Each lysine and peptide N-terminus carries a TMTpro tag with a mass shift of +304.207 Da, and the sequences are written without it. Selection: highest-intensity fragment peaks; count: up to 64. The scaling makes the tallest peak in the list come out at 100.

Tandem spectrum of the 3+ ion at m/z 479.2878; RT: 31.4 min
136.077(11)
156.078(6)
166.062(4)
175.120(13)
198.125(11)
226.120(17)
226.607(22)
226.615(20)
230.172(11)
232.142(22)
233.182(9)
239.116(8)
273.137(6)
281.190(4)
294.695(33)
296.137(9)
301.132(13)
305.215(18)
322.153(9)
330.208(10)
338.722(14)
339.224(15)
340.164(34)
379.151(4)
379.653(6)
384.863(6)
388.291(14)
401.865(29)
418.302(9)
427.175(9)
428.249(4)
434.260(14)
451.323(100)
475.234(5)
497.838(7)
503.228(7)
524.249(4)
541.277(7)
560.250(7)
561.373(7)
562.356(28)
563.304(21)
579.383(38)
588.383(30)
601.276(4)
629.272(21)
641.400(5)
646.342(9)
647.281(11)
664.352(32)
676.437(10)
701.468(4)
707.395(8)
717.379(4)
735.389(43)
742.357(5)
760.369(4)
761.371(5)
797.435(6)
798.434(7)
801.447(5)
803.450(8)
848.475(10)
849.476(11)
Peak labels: 451.32 y1 +K, 588.38 y2 +H, 294.70 y2++, 701.47 y3 +I, 434.26 b1 +E, 563.30 b2 +E, 664.35 b3 +T, 735.39 b4 +A, 848.48 b5 +I, 646.34 b3-H2O, 717.38 b4-H2O, 707.40 a4, 305.22 whole tag
Candidate: EETAIHK
ID confidence: 0.99
Modifications: only the fixed ones
Source protein: Protocadherin 9 (Pcdh9, F8VPK8)
Precursor neutral mass: 1434.842 Da
Residues the ladder does not order: none

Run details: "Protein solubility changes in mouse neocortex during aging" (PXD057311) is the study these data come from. Sample source (organism): Mus musculus. The sample: run type: fraction series; material: neocortex; fraction: basic pH fraction 54. Peptides were produced with trypsin as the protease. Instrument used: Orbitrap Exploris 480. Fragmentation used: HCD.